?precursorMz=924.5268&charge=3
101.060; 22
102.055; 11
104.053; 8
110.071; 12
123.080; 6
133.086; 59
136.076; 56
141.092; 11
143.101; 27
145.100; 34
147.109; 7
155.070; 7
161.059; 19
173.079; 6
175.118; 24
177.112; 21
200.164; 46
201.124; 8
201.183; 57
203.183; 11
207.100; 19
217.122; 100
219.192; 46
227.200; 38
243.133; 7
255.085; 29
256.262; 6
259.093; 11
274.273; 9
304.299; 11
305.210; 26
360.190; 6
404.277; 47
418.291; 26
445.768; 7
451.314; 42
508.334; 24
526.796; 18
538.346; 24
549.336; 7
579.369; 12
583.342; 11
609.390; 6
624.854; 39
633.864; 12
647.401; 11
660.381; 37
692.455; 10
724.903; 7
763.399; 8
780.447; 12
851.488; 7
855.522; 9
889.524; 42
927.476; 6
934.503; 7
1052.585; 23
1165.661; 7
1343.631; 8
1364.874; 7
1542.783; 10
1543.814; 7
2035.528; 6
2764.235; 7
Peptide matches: {"[iTRAQ8plex]-SAAILEYLTAEVLELAGNASK[iTRAQ8plex]": 0.90}
PTMs: an iTRAQ 8-plex tag on the N-terminus and an iTRAQ 8-plex tag on K21
Monoisotopic mass: 2770.5578 Da
Precursor error: +0.3 ppm
Cleavages seen: 9 of 20
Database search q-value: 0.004
Observed mass: 2770.559 Da
What each peak is: Imm-E 102.055 | Imm-Y 136.076 | whole tag 305.210 | y1+ 451.314 | y2+ 538.346 | y3+ 609.390 | b4+ 647.401 | y5+ 780.447 | y6+ 851.488 | b6+ 889.524 | b7+ 1052.585 | b8+ 1165.661

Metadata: Derived from Homo sapiens. Recorded for this sample: material: uterosacral ligament connective tissue. Enzymatic digestion was performed using trypsin. The data come from Q Exactive.